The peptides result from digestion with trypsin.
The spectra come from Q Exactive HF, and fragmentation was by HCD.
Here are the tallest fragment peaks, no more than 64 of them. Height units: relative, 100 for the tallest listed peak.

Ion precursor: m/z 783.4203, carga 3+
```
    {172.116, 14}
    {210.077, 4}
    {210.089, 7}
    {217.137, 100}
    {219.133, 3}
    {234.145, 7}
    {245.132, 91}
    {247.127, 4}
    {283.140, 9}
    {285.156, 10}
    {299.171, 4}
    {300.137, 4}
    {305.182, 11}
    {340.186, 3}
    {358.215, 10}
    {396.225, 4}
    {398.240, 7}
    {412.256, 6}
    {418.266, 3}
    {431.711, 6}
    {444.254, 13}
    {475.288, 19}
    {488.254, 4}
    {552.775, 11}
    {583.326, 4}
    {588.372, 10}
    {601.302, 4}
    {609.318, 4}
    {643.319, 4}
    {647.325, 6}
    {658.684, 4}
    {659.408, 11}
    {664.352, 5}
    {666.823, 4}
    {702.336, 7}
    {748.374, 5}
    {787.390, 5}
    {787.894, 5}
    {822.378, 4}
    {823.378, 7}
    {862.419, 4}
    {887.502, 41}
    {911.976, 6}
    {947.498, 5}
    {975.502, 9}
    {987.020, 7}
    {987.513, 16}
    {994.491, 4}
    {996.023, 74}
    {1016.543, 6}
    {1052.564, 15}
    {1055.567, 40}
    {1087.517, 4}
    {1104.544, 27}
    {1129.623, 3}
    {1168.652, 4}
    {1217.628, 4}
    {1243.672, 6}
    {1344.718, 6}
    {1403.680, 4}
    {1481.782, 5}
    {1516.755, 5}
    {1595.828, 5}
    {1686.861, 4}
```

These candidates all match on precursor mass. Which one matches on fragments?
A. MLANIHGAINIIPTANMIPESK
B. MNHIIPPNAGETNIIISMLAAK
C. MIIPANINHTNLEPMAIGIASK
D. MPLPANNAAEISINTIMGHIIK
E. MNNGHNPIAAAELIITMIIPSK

Best fit: C

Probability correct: 99%
Fragment annotation: 217.14 a2; 245.13 b2; 996.02 y19^2; 887.50 y9; 475.29 y5; 987.51 b9-NH3; 1052.56 y20^2; 444.25 y9^2; 305.18 y3; 659.41 y7; 358.22 b3; 588.37 y6; 283.14 PAN internal; 234.15 y2; 987.02 y19-H2O^2; 647.33 PANINH internal; 1016.54 y10; 911.98 y17^2; 1344.72 y13; 1243.67 y12; 1595.83 y15; 947.50 y18^2; 1481.78 y14; 664.35 y13-NH3^2; 299.17 ANI internal; 583.33 PMAIGI internal; 300.14 PMA internal; 396.23 IPAN internal; 340.19 LEP internal; 418.27 y4; 1129.62 y11